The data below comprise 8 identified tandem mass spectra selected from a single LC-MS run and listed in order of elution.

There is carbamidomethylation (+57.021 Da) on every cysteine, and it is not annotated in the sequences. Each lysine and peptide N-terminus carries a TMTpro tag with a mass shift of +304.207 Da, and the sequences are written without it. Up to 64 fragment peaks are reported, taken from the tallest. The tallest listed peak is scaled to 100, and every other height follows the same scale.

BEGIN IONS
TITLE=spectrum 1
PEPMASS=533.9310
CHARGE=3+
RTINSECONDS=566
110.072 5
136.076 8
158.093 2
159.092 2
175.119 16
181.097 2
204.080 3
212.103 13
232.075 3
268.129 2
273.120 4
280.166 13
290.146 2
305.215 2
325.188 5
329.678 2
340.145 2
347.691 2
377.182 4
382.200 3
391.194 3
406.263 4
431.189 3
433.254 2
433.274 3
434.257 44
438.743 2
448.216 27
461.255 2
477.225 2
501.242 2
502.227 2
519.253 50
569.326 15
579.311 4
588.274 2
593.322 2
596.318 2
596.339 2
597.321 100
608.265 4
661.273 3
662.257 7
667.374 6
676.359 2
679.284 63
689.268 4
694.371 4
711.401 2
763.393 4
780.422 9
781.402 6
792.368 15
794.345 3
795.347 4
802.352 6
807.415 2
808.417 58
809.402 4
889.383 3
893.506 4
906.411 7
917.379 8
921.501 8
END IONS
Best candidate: EYPNICAGTDR
Probability: 0.99
Not ruled out: none found
Elemental formula: C61[13C]7H107N17[15N]2O23S
Organism: Mus musculus
Fragment annotation:
- 597.321: b2
- 679.284: y6
- 808.417: b4
- 519.253: y5
- 434.257: b1
- 448.216: y4
- 175.119: y1
- 792.368: y7
- 569.326: a2
- 212.103: PN internal
- 780.422: a4
- 921.501: b5
- 136.076: imm. Y
- 906.411: y8
- 662.257: y6-NH3
- 325.188: PNI internal
- 694.371: b3
- 893.506: a5
- 273.120: y2-NH3
- 579.311: b2-H2O
- 406.263: a1
- 431.189: y4-NH3
- 204.080: CA-CO internal
- 391.194: y3
- 889.383: y8-NH3
- 232.075: CA internal
- 661.273: y6-H2O
- 158.093: y1-NH3
- 305.215: intact tag
- 340.145: y6++
- 676.359: b3-H2O
- 290.146: y2
- 501.242: y5-H2O

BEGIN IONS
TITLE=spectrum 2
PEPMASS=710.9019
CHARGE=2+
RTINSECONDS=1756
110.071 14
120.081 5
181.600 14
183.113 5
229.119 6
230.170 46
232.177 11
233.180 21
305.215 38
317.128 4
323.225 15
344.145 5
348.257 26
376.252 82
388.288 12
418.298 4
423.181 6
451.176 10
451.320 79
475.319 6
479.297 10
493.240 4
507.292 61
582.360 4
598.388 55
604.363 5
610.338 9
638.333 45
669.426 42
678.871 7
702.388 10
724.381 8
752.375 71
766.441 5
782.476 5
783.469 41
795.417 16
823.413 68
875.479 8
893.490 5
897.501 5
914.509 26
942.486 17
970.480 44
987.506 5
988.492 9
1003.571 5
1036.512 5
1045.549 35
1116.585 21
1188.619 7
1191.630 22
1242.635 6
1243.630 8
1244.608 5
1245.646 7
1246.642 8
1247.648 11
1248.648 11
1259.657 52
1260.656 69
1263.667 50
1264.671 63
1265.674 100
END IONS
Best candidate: AMMNAFK
Probability: 0.99
Not ruled out: none found
Elemental formula: C51[13C]14H107N11[15N]4O15S2
Organism: Mus musculus
Fragment annotation:
- 376.252: b1
- 451.320: y1
- 752.375: b4
- 823.413: b5
- 507.292: b2
- 598.388: y2
- 638.333: b3
- 970.480: b6
- 669.426: y3
- 783.469: y4
- 305.215: intact tag
- 1045.549: y6
- 914.509: y5
- 348.257: a1
- 942.486: a6
- 795.417: a5
- 479.297: a2
- 702.388: p-NH3++
- 610.338: a3
- 724.381: a4
- 766.441: y4-NH3
- 120.081: imm. F
- 317.128: MNA internal

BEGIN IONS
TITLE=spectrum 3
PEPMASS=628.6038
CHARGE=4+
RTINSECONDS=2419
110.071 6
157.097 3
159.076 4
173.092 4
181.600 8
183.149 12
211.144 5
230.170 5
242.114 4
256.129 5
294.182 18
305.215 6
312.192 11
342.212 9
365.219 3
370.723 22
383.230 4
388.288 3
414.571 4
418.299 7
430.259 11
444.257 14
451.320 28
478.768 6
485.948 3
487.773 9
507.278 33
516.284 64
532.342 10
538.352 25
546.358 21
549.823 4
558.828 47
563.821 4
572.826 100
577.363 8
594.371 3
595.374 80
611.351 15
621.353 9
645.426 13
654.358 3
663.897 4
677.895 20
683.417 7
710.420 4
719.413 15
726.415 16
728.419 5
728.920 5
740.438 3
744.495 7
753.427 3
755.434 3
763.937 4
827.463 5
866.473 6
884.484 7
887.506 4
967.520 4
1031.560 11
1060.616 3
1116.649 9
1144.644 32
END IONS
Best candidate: IQHGFSGIPITATGTMGSK
Probability: 0.99
Not ruled out: none found
Elemental formula: C99[13C]14H185N25[15N]4O32S
Organism: Mus musculus
Fragment annotation:
- 572.826: b8++
- 595.374: y3
- 516.284: b7++
- 507.278: b7-H2O++
- 1144.644: b8
- 451.320: y1
- 538.352: y2
- 370.723: b4++
- 546.358: b2
- 677.895: b10++
- 294.182: PIT-H2O internal
- 726.415: y4
- 719.413: b11-H2O++
- 444.257: b5++
- 183.149: IP-CO internal
- 1031.560: b7
- 312.192: PIT internal
- 1116.649: a8
- 621.353: b9++
- 487.773: b6++
- 342.212: b3++
- 577.363: y3-H2O
- 418.299: b1
- 683.417: b3
- 884.484: y6
- 478.768: b6-H2O++
- 305.215: intact tag
- 866.473: y6-H2O
- 110.071: imm. H
- 211.144: IP internal
- 728.920: b11++ isotope
- 827.463: y5
- 728.419: b11++
- 383.230: PITA internal
- 563.821: b8-H2O++
- 173.092: TA internal
- 887.506: b5
- 967.520: y7-H2O
- 159.076: TG internal
- 763.937: b12++
- 740.438: b4

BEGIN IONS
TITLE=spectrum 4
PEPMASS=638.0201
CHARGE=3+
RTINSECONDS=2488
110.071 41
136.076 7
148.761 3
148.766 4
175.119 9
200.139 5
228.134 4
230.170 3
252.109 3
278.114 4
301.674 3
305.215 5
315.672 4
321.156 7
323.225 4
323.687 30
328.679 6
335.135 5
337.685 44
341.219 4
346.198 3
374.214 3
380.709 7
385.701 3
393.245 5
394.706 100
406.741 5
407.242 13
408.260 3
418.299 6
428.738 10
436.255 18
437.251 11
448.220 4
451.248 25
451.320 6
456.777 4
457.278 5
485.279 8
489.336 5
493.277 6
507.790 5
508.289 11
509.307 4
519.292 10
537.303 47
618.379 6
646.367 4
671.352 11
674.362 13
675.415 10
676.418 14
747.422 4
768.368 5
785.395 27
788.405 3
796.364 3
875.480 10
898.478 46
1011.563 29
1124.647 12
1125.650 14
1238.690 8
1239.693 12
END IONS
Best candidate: MTHNLLLNYGLYR
Probability: 0.99
Not ruled out: none found
Elemental formula: C81[13C]7H139N21[15N]2O22S
Fragment annotation:
- 394.706: b4++
- 537.303: b2
- 898.478: y7
- 337.685: b3++
- 110.071: imm. H
- 1011.563: y8
- 785.395: y6
- 451.248: b5++
- 436.255: b1
- 1125.650: y9 isotope
- 674.362: b3
- 1124.647: y9
- 1239.693: y10 isotope
- 508.289: y4
- 671.352: y5
- 519.292: b2-H2O
- 175.119: y1
- 1238.690: y10
- 321.156: y2-NH3
- 136.076: imm. Y
- 328.679: b3-H2O++
- 768.368: y6-NH3
- 335.135: NYG internal
- 200.139: NL-CO internal
- 507.790: b6++
- 305.215: intact tag
- 509.307: a2
- 228.134: NL internal
- 448.220: LNYG internal
- 646.367: a3
- 278.114: NY internal
- 341.219: NLL internal
- 788.405: b4
- 408.260: a1
- 252.109: HN internal
- 385.701: b4-H2O++

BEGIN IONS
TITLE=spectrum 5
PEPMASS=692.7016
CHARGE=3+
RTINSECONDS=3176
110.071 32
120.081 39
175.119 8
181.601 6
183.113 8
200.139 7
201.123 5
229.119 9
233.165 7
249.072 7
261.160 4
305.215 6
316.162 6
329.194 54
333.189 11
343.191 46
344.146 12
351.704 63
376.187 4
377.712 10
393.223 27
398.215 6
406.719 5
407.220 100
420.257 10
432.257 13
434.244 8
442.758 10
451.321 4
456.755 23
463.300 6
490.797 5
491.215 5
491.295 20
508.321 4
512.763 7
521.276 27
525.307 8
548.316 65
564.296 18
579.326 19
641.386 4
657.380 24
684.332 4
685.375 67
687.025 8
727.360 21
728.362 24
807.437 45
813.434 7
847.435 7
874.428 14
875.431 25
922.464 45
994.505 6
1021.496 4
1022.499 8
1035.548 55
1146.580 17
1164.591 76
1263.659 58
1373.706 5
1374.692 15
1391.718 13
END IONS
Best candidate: WGHQVELDDLFVTGR
Probability: 0.99
Not ruled out: none found
Elemental formula: C88[13C]7H143N23[15N]2O27
Organism: Mus musculus
Fragment annotation:
- 407.220: b4++
- 1164.591: y10
- 685.375: b3
- 548.316: b2
- 1263.659: y11
- 1035.548: y9
- 343.191: b3++
- 922.464: y8
- 807.437: y7
- 120.081: imm. F
- 110.071: imm. H
- 521.276: b6++
- 657.380: a3
- 456.755: b5++
- 491.295: b1
- 579.326: y5
- 1146.580: y10-H2O
- 1374.692: y12-NH3
- 432.257: y4
- 1391.718: y12
- 344.146: LDD internal
- 333.189: y3
- 229.119: VE internal
- 183.113: VT-H2O internal
- 175.119: y1
- 687.025: p-NH3+++
- 512.763: b6-NH3++
- 233.165: LF-CO internal
- 813.434: b4
- 463.300: a1
- 316.162: y3-NH3
- 305.215: intact tag
- 398.215: b4-H2O++
- 201.123: VT internal
- 491.215: DDLF internal
- 1373.706: y12-H2O
- 261.160: LF internal
- 376.187: DLF internal
- 684.332: b9-NH3++

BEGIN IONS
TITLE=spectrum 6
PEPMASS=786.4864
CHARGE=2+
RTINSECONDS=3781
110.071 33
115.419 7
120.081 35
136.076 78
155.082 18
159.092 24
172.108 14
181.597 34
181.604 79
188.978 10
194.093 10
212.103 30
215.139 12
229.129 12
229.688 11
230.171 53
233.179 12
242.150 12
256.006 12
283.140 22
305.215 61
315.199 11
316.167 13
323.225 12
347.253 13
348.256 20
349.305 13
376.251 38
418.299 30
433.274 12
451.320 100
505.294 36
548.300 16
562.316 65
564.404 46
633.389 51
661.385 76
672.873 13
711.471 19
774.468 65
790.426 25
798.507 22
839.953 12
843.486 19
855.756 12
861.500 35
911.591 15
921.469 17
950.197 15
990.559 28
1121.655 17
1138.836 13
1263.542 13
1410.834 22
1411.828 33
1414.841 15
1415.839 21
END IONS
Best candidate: AEGVLSFLK
Probability: 0.99
Not ruled out: none found
Elemental formula: C61[13C]14H124N12[15N]4O19
Organism: Mus musculus
Fragment annotation:
- 451.320: y1
- 661.385: b4
- 562.316: b3
- 774.468: b5
- 305.215: intact tag
- 633.389: a4
- 564.404: y2
- 376.251: b1
- 505.294: b2
- 861.500: b6
- 120.081: imm. F
- 990.559: b7-H2O
- 798.507: y4
- 348.256: a1
- 843.486: b6-H2O
- 711.471: y3
- 1121.655: b8
- 911.591: y5

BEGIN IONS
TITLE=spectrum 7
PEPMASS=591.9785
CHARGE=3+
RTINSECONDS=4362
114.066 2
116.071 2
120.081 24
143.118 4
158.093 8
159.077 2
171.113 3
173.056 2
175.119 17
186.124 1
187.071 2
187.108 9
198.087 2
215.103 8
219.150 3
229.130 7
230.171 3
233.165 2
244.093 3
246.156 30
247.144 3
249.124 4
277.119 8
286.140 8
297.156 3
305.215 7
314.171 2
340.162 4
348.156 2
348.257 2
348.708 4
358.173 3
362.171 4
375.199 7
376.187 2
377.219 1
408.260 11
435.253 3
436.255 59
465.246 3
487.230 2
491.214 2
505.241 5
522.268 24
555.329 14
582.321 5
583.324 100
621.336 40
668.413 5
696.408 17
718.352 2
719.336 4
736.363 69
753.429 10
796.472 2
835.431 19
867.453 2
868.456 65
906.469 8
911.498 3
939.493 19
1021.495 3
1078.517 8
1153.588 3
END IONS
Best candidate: MFLGDAVDVFEAR
Probability: 0.99
Not ruled out: none found
Elemental formula: C74[13C]7H125N17[15N]2O23S
Fragment annotation:
- 583.324: b2
- 736.363: y6
- 868.456: b5
- 436.255: b1
- 621.336: y5
- 246.156: y2
- 522.268: y4
- 120.081: imm. F
- 835.431: y7
- 939.493: b6
- 696.408: b3
- 175.119: y1
- 555.329: a2
- 408.260: a1
- 753.429: b4
- 187.108: VD-CO internal
- 215.103: VD internal
- 277.119: FE internal
- 286.140: LGD internal
- 1078.517: y10
- 906.469: y8
- 158.093: y1-NH3
- 229.130: y2-NH3
- 305.215: intact tag
- 375.199: y3
- 505.241: y4-NH3
- 668.413: a3
- 143.118: LG-CO internal
- 249.124: FE-CO internal
- 362.171: DVF internal
- 719.336: y6-NH3
- 1021.495: y9
- 1153.588: b8
- 358.173: y3-NH3
- 244.093: GDA internal
- 911.498: a6
- 171.113: LG internal
- 219.150: VF-CO internal
- 247.144: VF internal
- 491.214: DVFE internal
- 348.156: FEA internal
- 159.077: DA-CO internal
- 187.071: DA internal
- 173.056: GD internal
- 376.187: VFE internal
- 718.352: y6-H2O
- 314.171: VDV internal

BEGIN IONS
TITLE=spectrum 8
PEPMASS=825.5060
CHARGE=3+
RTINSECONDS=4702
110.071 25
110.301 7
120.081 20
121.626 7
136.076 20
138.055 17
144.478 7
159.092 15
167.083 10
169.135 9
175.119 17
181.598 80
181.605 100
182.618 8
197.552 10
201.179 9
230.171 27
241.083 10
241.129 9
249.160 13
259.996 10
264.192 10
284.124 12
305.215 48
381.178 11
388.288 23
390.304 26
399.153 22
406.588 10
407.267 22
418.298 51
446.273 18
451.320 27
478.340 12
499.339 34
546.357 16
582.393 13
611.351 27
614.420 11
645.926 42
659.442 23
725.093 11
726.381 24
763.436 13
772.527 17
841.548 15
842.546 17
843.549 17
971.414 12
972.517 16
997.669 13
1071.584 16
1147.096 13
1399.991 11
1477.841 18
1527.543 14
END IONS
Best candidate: LFKPPVLVFVDCK
Probability: 0.99
Not ruled out: none found
Elemental formula: C100[13C]21H195N19[15N]6O26S
Organism: Mus musculus
Fragment annotation:
- 418.298: b1
- 305.215: intact tag
- 645.926: b6++
- 499.339: b3++
- 451.320: y1
- 611.351: y2
- 390.304: a1
- 726.381: y3
- 407.267: PPVL internal
- 120.081: imm. F
- 1477.841: y10
- 972.517: y5
- 1071.584: y6
- 997.669: b3

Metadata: Origin (species): Mus musculus. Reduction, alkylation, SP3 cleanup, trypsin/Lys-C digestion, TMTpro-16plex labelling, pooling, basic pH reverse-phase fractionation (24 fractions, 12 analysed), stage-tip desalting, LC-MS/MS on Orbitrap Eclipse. Recorded for this sample: multiplex: pooled TMTpro-16plex channels of mixed experimental conditions. Digestion protease: trypsin. The instrument was Orbitrap Eclipse, and the fragmentation method was HCD.